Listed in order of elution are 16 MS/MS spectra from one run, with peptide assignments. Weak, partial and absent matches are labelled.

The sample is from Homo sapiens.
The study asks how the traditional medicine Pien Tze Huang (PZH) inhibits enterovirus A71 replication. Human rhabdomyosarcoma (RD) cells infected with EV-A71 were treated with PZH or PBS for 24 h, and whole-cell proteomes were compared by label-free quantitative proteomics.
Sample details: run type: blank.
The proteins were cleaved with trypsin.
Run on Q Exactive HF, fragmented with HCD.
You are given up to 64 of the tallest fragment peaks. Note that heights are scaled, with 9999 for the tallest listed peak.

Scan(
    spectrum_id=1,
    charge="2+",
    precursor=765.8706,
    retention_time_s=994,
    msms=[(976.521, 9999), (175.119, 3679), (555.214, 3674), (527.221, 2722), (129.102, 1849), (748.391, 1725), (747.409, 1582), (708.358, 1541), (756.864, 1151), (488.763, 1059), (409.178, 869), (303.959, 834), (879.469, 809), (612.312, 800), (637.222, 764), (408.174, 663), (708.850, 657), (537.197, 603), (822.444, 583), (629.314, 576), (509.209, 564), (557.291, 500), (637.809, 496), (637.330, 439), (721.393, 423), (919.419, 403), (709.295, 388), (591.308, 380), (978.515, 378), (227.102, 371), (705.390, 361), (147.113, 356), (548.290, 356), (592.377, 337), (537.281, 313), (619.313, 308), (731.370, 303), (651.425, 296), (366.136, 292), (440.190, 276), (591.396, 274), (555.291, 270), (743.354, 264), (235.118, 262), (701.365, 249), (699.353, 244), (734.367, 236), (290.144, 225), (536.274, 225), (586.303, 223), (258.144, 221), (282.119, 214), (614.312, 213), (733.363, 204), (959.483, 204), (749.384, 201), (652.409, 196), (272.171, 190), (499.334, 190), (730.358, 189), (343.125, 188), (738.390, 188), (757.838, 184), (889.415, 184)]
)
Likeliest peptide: DGTSGHPGPIGP[Oxidation]P[Oxidation]GPR (confidence 0.65) or DGTSGHPGPIGPP[Oxidation]GP[Oxidation]R (confidence 0.05)
Labelled peaks, taking the likeliest candidate: {"y10": 976.52, "y1": 175.12, "b6": 555.21, "a6": 527.22, "y15 2+": 708.36, "prec-H2O 2+": 756.86, "y10 2+": 488.76, "y9": 879.47, "y6": 612.31, "b6-H2O": 537.20, "y8": 822.44, "y13 2+": 629.31, "y11 2+": 557.29, "b10": 919.42, "b8": 709.30, "internal P[Oxidation]P[Oxidation]": 227.10, "y5": 555.29, "internal HP": 235.12, "y15-H2O 2+": 699.35, "internal SGH": 282.12, "y10-NH3": 959.48, "y2": 272.17, "b4-H2O": 343.13}

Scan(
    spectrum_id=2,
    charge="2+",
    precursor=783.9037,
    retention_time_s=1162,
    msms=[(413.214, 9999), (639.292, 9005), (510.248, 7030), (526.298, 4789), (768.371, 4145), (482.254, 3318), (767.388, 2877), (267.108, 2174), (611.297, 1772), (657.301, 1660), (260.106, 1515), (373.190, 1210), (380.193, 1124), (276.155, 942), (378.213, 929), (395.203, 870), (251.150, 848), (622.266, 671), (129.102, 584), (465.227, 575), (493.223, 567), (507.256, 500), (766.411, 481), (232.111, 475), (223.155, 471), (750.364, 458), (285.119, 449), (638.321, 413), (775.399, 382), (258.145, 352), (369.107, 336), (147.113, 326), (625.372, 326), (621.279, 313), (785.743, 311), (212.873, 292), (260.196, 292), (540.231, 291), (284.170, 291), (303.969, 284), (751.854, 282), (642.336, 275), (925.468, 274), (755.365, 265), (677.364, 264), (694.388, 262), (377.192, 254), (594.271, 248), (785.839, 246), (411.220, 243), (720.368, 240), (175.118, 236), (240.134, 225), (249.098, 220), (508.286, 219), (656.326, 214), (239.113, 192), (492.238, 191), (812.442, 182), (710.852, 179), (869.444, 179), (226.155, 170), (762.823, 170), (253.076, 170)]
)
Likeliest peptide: KYHNVGLSKC[Trioxidation]EIK (confidence 0.40)
Labelled peaks: {"y1-H2O": 129.10, "y11 2+": 638.32, "prec-NH3 2+": 775.40, "y1": 147.11, "y2": 260.20, "y4": 540.23, "b5": 642.34, "y8": 925.47, "y6": 755.37, "b3-H2O": 411.22, "b7": 812.44, "b12 2+": 710.85}

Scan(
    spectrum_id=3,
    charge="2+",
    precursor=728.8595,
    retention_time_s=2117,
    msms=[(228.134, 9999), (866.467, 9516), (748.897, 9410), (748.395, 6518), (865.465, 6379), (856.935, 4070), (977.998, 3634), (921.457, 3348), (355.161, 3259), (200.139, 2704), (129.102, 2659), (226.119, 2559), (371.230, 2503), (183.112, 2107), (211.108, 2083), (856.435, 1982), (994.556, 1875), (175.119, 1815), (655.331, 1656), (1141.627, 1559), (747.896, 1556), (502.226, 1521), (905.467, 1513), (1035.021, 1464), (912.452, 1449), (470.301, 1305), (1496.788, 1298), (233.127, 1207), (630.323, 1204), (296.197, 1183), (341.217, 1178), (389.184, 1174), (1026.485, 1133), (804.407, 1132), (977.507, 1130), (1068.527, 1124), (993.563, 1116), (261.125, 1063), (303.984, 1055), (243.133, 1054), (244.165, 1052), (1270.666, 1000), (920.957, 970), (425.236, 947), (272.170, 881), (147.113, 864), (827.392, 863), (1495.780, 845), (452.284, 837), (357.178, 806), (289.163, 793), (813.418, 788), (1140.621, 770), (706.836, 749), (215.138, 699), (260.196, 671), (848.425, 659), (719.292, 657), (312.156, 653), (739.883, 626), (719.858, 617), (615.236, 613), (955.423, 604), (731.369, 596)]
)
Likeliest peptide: unassigned

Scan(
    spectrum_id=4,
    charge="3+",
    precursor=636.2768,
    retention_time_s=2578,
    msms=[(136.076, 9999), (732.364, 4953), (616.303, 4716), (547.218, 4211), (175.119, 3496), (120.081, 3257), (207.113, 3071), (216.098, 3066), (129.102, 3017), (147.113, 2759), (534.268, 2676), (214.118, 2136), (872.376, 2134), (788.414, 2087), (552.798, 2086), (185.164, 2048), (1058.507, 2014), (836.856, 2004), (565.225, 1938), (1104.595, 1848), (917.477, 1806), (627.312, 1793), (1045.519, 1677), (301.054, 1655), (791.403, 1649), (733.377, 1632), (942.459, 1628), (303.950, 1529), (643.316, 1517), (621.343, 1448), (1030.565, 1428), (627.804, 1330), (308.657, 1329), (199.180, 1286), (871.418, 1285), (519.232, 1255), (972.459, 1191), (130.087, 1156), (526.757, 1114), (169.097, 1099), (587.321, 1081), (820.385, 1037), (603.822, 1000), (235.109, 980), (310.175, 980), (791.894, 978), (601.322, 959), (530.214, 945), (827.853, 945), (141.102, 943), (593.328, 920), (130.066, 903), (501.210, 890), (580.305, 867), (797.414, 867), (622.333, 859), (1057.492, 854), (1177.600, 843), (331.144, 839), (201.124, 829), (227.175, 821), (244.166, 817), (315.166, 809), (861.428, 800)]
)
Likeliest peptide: YADLTEDQLPSC[Carbamidomethyl]ESLK, carrying a calcium ion in place of two protons (+37.947 Da) at an undetermined site (confidence 0.40)
Labelled peaks: {"imm. Y": 136.08, "a2": 207.11, "y1-H2O": 129.10, "y1": 147.11, "y15 2+": 872.38, "y14 2+": 836.86, "y1-NH3": 130.09, "y7": 820.39, "b2": 235.11, "y14-H2O 2+": 827.85}

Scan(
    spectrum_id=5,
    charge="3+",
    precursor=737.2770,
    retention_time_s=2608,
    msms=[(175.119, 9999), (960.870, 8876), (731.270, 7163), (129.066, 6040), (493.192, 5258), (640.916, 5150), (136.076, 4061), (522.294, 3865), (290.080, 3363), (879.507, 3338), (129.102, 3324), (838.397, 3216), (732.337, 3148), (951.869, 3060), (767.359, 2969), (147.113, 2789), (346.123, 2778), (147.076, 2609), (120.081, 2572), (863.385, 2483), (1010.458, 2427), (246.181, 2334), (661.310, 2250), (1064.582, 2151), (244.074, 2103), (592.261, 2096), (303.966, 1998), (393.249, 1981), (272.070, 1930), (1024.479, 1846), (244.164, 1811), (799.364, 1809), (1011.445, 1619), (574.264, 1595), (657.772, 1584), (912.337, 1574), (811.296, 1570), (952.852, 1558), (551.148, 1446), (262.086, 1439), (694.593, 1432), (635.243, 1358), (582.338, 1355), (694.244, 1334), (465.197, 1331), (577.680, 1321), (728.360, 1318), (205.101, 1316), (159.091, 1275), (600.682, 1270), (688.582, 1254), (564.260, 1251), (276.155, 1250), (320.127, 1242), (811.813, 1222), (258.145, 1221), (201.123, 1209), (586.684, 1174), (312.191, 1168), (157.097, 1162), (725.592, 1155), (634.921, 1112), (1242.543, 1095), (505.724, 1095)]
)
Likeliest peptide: EC[Carbamidomethyl]PSDEC[Carbamidomethyl]GAGVFMASHFDR with a calcium ion in place of two protons (+37.947 Da) (unlocalised) (confidence 0.40)
Labelled peaks: {"y1": 175.12, "y17 2+": 960.87, "prec-H2O 3+": 731.27, "y17 3+": 640.92, "b2": 290.08, "y6": 732.34, "y17-H2O 2+": 951.87, "imm. F": 120.08, "y7": 863.39, "y8": 1010.46, "y5": 661.31, "b2-H2O": 272.07, "y4": 574.26, "y16 2+": 912.34, "a2": 262.09, "y8 2+": 505.72}

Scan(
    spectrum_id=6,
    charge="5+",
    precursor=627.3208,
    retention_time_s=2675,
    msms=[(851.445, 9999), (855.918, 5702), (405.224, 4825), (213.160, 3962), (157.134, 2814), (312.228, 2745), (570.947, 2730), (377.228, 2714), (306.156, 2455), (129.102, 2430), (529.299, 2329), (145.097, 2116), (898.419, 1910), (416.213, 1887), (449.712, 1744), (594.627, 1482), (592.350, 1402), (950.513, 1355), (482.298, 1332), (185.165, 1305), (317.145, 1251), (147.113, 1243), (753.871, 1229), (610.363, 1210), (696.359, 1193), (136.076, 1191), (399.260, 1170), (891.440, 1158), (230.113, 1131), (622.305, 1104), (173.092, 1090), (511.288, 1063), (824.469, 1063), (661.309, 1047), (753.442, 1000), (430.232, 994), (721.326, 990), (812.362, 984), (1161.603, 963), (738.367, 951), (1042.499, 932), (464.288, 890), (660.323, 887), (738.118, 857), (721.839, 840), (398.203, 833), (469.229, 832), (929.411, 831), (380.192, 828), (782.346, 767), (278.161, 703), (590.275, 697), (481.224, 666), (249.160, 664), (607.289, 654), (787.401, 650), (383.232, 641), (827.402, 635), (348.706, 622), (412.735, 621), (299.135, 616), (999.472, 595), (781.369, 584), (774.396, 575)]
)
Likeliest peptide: ALSDHHIYLEGTLLKPN[Deamidated]MVTPGHAC[Carbamidomethyl]TQK (confidence 0.80)
Labelled peaks: {"a2": 157.13, "y1-H2O": 129.10, "y8": 898.42, "y8 2+": 449.71, "y1": 147.11, "imm. Y": 136.08, "b6": 661.31, "y13 2+": 721.33, "b12-H2O 2+": 660.32, "b8 2+": 469.23, "y13 3+": 481.22, "y5": 607.29, "y9": 999.47, "b7": 774.40}

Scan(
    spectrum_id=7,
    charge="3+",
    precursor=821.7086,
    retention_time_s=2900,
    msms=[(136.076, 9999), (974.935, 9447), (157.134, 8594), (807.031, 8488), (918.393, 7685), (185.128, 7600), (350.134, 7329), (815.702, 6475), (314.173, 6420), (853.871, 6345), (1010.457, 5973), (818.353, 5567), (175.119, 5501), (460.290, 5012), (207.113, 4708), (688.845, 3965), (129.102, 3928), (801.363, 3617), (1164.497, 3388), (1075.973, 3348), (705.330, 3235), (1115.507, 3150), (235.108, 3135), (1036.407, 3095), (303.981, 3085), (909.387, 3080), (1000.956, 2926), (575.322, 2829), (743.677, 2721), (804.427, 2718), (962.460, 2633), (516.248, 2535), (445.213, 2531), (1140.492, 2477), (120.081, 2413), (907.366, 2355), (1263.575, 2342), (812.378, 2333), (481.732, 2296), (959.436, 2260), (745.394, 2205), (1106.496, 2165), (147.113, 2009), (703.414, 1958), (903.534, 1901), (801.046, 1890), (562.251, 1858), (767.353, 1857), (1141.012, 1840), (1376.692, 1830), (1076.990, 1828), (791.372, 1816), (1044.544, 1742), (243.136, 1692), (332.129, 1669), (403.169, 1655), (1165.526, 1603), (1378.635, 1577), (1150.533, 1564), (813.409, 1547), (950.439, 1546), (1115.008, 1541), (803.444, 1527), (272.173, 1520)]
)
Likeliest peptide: YADLTEDQLPSC[Carbamidomethyl]ESLKDTIAR and a calcium ion in place of two protons (+37.947 Da), position not fixed by the fragments (confidence 0.90)
Labelled peaks: {"imm. Y": 136.08, "b3": 350.13, "prec-H2O 3+": 815.70, "y1": 175.12, "y4": 460.29, "a2": 207.11, "y12 2+": 688.85, "y18 3+": 705.33, "y19 2+ iso1": 1115.51, "b2": 235.11, "y17 2+": 1000.96, "y5": 575.32, "y19 3+": 743.68, "b4-H2O": 445.21, "y13 2+": 745.39, "y19-NH3 2+": 1106.50, "y6": 703.41, "y8": 903.53, "y20 3+": 767.35, "y12": 1376.69, "b3-H2O": 332.13, "y20 2+": 1150.53, "y16 2+": 950.44, "y19 2+": 1115.01}

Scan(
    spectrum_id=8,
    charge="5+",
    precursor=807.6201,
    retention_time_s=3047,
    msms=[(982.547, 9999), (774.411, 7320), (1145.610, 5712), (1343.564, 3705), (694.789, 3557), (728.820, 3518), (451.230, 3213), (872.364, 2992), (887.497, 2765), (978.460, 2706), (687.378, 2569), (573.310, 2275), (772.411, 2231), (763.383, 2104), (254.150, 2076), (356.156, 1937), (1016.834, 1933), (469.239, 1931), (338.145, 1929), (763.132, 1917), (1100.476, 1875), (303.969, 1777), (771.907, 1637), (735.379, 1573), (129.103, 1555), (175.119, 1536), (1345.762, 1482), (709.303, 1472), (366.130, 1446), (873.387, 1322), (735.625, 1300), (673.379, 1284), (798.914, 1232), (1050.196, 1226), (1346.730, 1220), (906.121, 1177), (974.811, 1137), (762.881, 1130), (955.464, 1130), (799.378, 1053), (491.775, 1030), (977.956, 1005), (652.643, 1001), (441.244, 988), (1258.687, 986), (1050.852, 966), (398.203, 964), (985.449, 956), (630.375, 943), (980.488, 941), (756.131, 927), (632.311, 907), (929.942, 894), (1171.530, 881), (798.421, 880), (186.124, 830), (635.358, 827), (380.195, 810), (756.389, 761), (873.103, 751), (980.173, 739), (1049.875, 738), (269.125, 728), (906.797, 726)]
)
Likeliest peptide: GKDTN[Deamidated]GSQFFITTKPTPHLDGHHVVFGQVISGQEVVR (confidence 0.55)
Labelled peaks: {"y7": 774.41, "y8": 887.50, "y6": 687.38, "b28 3+": 1016.83, "y1": 175.12, "b25 3+": 906.12, "b2": 186.12, "y7-H2O": 756.39, "b24 3+": 873.10, "b29 3+": 1049.88}

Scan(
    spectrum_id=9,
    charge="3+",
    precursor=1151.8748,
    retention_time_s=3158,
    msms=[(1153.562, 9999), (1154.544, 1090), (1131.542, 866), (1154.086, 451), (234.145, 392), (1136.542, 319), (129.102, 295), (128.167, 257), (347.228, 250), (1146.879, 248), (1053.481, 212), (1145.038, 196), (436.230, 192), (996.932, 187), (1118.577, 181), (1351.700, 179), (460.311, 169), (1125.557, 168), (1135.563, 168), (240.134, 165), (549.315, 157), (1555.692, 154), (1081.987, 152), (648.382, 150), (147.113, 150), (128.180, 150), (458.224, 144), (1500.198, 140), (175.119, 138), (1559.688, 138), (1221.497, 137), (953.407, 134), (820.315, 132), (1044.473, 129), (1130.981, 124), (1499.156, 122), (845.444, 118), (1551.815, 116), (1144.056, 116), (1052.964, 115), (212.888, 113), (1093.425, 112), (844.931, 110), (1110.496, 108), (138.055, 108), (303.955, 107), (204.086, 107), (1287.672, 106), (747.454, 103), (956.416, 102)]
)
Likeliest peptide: unassigned

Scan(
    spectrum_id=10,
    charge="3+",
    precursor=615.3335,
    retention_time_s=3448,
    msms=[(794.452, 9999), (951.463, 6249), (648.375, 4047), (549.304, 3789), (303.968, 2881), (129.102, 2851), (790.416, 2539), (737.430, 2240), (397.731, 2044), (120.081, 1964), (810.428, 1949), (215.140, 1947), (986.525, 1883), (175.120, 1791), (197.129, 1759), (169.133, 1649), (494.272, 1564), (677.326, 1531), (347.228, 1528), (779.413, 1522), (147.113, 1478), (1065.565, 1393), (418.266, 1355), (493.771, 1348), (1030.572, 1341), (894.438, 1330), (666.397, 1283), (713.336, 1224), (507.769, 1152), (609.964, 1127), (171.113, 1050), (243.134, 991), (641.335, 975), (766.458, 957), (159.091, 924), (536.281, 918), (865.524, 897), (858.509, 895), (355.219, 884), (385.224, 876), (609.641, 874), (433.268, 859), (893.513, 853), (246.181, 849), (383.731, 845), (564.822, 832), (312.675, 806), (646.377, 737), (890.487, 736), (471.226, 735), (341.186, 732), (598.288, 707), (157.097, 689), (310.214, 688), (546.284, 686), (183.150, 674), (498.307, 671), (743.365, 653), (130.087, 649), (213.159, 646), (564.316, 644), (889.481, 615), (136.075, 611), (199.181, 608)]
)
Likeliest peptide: LN[Deamidated]RLPAAGVGDMVMATVK (confidence 0.90)
Labelled peaks: {"b8": 794.45, "y9": 951.46, "y6": 648.38, "y5": 549.30, "y1-H2O": 129.10, "b7": 737.43, "b8 2+": 397.73, "y3": 347.23, "y7": 779.41, "y1": 147.11, "b11": 1065.57, "y4": 418.27, "y8": 894.44, "b6": 666.40, "a8": 766.46, "a9": 865.52, "b3": 385.22, "b9": 893.51, "y2": 246.18, "internal GV": 157.10, "b4": 498.31, "y1-NH3": 130.09}

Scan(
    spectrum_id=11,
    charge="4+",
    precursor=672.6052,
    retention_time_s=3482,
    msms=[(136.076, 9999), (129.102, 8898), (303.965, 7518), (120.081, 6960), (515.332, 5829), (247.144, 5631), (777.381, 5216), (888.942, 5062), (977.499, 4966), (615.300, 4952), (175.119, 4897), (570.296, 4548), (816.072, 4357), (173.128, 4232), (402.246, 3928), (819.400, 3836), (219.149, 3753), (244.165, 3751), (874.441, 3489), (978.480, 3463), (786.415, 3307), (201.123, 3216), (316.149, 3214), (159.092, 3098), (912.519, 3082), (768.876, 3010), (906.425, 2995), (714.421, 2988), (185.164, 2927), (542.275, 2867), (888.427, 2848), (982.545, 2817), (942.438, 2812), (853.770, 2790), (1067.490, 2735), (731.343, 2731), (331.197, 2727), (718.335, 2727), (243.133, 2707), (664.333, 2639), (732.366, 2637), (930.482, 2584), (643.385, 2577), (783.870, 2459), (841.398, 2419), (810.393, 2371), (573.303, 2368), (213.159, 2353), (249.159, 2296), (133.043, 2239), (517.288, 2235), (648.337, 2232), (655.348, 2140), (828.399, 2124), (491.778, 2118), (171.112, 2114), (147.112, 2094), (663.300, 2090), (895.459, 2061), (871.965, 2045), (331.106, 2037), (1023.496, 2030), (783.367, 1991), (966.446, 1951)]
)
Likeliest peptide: KLAQQYYLVYQEPIPTAQLVQR plus a calcium ion in place of two protons (+37.947 Da), site not determined (confidence 0.40)
Labelled peaks: {"imm. Y": 136.08, "y4": 515.33, "y1": 175.12, "y3": 402.25, "y16 2+": 978.48, "y8": 912.52, "y6": 714.42, "b14 2+": 888.43, "y5": 643.39, "b12 2+ iso1": 783.87, "b7": 895.46, "b12 2+": 783.37}

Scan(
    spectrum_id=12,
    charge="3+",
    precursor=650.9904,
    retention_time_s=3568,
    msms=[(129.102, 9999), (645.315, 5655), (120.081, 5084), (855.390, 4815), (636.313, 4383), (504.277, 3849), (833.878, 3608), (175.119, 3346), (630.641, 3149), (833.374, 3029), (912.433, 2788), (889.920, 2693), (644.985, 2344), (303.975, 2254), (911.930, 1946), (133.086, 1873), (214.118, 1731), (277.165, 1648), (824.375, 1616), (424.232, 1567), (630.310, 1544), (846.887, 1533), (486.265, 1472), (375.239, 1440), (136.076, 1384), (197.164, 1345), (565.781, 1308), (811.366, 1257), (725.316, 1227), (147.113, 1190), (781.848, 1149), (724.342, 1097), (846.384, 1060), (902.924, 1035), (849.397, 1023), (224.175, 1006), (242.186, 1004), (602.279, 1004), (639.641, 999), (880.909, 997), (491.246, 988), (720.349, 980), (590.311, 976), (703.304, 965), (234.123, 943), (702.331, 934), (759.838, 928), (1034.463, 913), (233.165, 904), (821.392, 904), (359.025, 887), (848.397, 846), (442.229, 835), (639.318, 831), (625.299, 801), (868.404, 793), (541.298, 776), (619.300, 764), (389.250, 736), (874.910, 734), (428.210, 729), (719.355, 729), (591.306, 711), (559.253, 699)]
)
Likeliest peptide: KLFIGGLSFETTDESLR plus a calcium ion in place of two protons (+37.947 Da), site not determined (confidence 0.90)
Labelled peaks: {"prec-NH3 3+": 645.32, "imm. F": 120.08, "y15 2+": 855.39, "y4": 504.28, "y1": 175.12, "y16 2+ iso1": 912.43, "prec-H2O 3+": 644.99, "y16 2+": 911.93, "y15-NH3 2+": 846.89, "y4-H2O": 486.27, "y3": 375.24, "b10 2+": 565.78, "y13 2+": 725.32, "y14 2+": 781.85, "b13 2+": 724.34, "y15-H2O 2+": 846.38, "y16-H2O 2+": 902.92, "b2-H2O": 224.18, "b2": 242.19, "y5-NH3": 602.28, "y6": 720.35, "y6-H2O": 702.33, "y7": 821.39, "y5": 619.30, "b3": 389.25}

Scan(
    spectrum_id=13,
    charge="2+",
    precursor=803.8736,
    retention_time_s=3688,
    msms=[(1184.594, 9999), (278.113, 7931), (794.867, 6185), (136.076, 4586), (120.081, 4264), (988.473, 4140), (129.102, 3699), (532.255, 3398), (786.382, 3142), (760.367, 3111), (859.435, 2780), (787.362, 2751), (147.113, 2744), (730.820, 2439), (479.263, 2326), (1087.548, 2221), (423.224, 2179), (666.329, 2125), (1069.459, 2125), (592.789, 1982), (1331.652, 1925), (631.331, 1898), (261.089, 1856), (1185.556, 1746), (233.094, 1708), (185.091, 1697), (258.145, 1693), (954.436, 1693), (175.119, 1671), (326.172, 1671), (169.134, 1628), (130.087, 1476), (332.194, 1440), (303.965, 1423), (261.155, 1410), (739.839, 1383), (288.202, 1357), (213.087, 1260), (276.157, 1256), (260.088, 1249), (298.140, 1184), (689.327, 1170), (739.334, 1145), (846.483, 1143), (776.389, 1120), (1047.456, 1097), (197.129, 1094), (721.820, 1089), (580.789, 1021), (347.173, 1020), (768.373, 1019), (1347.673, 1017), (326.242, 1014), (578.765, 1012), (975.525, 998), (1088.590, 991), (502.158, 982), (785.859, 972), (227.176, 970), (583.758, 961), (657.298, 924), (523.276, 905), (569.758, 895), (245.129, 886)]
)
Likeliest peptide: ETTDDSLREHFEK (confidence 0.99)
Labelled peaks: {"prec-H2O 2+": 794.87, "imm. F": 120.08, "y1-H2O": 129.10, "y1": 147.11, "b12 2+": 730.82, "y3": 423.22, "y2-H2O": 258.15, "y1-NH3": 130.09, "b2-H2O": 213.09, "y2": 276.16, "y5": 689.33, "b9": 1047.46, "b12-H2O 2+": 721.82, "y9 2+": 580.79, "b10-H2O 2+": 583.76, "b11-H2O 2+": 657.30, "y8 2+": 523.28}

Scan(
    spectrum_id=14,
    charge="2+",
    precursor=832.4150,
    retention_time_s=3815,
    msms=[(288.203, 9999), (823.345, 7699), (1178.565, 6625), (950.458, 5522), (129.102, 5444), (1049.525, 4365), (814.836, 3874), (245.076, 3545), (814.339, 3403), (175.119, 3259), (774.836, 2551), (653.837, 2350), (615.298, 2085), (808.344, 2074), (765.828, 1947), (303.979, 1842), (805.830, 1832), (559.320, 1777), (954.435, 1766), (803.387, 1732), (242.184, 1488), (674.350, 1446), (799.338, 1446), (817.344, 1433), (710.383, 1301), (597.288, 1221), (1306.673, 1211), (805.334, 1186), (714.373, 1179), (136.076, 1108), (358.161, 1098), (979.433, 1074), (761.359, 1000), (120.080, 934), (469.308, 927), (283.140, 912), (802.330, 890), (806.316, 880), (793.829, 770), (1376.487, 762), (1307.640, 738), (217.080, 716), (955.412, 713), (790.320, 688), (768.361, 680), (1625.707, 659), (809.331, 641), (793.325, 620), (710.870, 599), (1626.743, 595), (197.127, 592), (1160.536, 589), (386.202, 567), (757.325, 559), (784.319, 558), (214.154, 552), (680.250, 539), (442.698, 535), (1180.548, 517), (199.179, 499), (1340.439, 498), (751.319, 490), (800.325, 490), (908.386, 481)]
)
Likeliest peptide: DELKEVFEDAAEIR (confidence 0.99)
Labelled peaks: {"y2": 288.20, "y10": 1178.57, "y8": 950.46, "y9": 1049.53, "b2": 245.08, "y1": 175.12, "y11 2+": 653.84, "b5": 615.30, "y5": 559.32, "y7": 803.39, "y6": 674.35, "y12 2+": 710.38, "b5-H2O": 597.29, "y11": 1306.67, "b6": 714.37, "b3": 358.16, "imm. F": 120.08, "a2": 217.08}

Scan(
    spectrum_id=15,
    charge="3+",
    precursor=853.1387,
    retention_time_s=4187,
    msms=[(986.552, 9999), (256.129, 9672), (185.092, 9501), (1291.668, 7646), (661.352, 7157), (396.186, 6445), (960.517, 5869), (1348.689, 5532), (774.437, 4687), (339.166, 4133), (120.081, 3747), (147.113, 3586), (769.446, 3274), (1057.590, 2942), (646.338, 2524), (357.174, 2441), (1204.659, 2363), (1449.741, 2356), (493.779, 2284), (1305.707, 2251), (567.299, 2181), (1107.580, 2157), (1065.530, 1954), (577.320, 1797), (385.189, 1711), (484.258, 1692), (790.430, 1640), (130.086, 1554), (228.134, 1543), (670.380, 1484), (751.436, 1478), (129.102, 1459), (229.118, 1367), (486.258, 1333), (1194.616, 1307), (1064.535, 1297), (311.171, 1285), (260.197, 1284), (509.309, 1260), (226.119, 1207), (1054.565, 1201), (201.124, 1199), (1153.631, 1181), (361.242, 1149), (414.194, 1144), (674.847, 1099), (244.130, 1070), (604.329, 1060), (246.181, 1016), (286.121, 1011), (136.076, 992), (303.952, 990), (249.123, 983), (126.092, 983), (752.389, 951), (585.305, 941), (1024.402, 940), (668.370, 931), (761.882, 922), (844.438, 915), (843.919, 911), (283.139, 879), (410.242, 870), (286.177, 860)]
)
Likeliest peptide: VETGVLK[Acetyl]PGMVVTFAPVNVTTEVK (confidence 0.90)
Labelled peaks: {"y9": 986.55, "imm. F": 120.08, "y1": 147.11, "b7": 769.45, "y10": 1057.59, "y11": 1204.66, "y9 2+": 493.78, "y12": 1305.71, "y5": 577.32, "internal PGMV": 385.19, "internal PGMVV": 484.26, "y7": 790.43, "y1-NH3": 130.09, "b7-H2O": 751.44, "y1-H2O": 129.10, "b2": 229.12, "b5": 486.26, "internal PVN": 311.17, "b10": 1054.57, "a2": 201.12, "b11": 1153.63, "y2": 246.18, "internal PGM": 286.12, "imm. K(ac)-NH3": 126.09, "internal PGMVVT": 585.31, "b13-H2O 2+": 668.37, "internal PVNV": 410.24}

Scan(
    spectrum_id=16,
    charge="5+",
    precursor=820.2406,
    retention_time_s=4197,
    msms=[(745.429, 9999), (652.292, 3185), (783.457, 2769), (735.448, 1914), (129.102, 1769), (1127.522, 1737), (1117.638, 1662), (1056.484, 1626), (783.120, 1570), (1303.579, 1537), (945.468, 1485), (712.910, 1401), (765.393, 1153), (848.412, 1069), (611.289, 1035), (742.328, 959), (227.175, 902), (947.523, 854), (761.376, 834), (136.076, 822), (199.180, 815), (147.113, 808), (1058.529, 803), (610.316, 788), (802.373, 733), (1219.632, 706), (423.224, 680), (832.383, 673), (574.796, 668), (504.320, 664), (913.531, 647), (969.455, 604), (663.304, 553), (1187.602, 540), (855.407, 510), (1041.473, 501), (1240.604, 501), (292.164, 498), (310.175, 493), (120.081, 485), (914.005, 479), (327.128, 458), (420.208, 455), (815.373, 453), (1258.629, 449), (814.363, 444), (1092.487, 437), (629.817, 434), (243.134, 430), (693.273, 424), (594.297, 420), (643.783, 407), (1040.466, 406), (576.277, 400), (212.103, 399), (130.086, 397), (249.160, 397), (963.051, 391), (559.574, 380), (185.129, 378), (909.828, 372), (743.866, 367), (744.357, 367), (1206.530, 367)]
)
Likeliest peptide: KDGNASGTTLLEALDC[Trioxidation]ILPPTRPTDKPLRLPLQDVYK (confidence 0.35)
Labelled peaks: {"y19 3+": 745.43, "y20 3+ iso1": 783.46, "y12 2+": 735.45, "y1-H2O": 129.10, "y19 2+": 1117.64, "y20 3+": 783.12, "b10": 945.47, "internal LL": 227.18, "imm. Y": 136.08, "internal LL-CO": 199.18, "y1": 147.11, "b11": 1058.53, "y7-NH3 2+": 423.22, "b9": 832.38, "b12": 1187.60, "b13-H2O": 1240.60, "y2-H2O": 292.16, "y2": 310.18, "b9-H2O iso1": 815.37, "b13": 1258.63, "b9-H2O": 814.36, "b13 2+": 629.82, "internal LE": 243.13, "b12 2+": 594.30, "y1-NH3": 130.09, "internal AL": 185.13, "b15 2+": 743.87}